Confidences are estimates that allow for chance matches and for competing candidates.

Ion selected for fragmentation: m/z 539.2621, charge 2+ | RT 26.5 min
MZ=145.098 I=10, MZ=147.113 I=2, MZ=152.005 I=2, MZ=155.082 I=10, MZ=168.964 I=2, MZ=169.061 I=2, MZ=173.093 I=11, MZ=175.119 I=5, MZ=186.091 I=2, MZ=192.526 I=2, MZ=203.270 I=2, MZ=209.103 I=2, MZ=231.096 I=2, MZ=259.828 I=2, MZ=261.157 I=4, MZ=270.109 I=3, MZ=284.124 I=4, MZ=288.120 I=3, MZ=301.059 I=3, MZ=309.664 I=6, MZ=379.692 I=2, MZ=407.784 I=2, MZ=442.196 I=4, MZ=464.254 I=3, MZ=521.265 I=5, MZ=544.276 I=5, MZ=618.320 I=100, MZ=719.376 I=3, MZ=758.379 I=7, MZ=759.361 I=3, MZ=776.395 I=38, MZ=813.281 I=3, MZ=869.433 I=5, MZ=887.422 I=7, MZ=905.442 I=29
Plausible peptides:
* ATEGTPGSTTR, confident
Modifications: none | Molecular formula: C42H72N14O19 | Cleavages seen: 7 of 10 | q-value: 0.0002 | Precursor neutral mass: 1076.510 Da
Peak labels:
175.119,y1
464.254,y4
521.265,y5
618.320,y6
309.664,y6²⁺
719.376,y7
776.395,y8
905.442,y9
173.093,b2
758.379,y8-H2O
759.361,y8-NH3
379.692,y8-H2O²⁺
887.422,y9-H2O
155.082,b2-H2O
284.124,b3-H2O
442.196,b5-H2O
145.098,a2
231.096,int TE
270.109,int TEG-H2O
288.120,int TEG

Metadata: The sample was sourced from Arabidopsis thaliana. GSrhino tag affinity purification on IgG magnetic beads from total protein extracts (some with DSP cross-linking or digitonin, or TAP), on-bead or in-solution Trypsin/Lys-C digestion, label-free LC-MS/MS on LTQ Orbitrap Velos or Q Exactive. Protease: trypsin.